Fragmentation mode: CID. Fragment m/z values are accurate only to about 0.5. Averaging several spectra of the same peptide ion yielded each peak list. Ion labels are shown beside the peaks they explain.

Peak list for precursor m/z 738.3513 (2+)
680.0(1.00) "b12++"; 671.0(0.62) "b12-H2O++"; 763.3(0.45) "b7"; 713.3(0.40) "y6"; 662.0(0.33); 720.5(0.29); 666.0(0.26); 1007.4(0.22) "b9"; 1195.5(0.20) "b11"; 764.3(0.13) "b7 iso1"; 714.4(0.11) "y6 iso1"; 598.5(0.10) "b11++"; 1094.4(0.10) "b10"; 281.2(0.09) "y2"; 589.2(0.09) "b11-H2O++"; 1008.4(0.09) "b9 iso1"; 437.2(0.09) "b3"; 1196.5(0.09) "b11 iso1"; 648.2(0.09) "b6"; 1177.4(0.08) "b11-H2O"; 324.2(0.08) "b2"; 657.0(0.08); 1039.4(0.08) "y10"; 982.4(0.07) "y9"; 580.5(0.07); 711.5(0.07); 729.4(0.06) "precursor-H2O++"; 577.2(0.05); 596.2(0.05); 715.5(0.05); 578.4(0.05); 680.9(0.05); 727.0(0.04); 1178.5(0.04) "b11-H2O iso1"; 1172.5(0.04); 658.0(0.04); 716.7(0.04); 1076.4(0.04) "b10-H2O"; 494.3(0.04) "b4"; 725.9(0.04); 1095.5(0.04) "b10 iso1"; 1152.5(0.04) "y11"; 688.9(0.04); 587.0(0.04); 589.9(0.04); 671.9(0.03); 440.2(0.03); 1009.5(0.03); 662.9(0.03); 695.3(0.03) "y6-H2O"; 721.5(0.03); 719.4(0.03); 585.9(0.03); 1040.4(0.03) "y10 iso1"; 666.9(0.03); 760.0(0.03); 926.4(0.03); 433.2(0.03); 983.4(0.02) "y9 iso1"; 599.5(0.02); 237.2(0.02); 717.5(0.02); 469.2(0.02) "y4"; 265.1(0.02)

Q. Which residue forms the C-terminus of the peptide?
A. Residue: valine (V).

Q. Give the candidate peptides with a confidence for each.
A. WHLGPGDPFSTYV
Est. probability: 99%

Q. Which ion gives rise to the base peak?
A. mz=680.0; ion=b12++; description=the first 12 residues (WHLGPGDPFSTY), charge 2+